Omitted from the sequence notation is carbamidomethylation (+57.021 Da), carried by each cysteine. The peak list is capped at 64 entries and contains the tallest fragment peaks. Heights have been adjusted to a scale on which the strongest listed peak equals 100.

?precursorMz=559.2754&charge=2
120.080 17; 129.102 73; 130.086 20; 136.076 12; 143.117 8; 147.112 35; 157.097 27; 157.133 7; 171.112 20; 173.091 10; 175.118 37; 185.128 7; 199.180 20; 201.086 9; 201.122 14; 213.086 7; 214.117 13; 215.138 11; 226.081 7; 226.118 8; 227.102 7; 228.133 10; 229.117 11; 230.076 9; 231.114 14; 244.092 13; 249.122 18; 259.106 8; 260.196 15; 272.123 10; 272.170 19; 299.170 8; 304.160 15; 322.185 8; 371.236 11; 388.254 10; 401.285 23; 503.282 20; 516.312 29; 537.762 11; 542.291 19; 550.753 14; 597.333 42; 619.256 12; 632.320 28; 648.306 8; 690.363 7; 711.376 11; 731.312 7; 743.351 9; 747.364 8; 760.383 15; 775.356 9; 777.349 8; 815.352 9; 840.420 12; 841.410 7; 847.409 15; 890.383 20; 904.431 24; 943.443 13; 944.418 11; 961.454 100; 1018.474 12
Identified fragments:
ion	m/z
a1	129.102
y1-NH3	130.086
y1	147.112
b1	157.097
b2	214.117
int DQ	244.092
y2	260.196
y3	388.254
y4	503.282
y5	632.320
y6-NH3	743.351
y6	760.383
y7	847.409
y8	904.431
y9-H2O	943.443
y9-NH3	944.418
y9	961.454
Best candidate: (+43.01)-LGGSQEDQIK [99%]
Modified residues: carbamylation on the N-terminus; Chemical formula: C45H76N14O19; Monoisotopic mass: 1116.5411 Da; Bond coverage: 9 of 9; Source protein: Transaldolase (TALDO1, P37837); Residues: 72-81

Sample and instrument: The sample was prepared from Homo sapiens. The sample: run type: fraction series; strain: HEK293; material: cells; dose: 1 mg peptide; fraction: 01. Enzyme used for proteolysis: trypsin. The fragments were produced by HCD.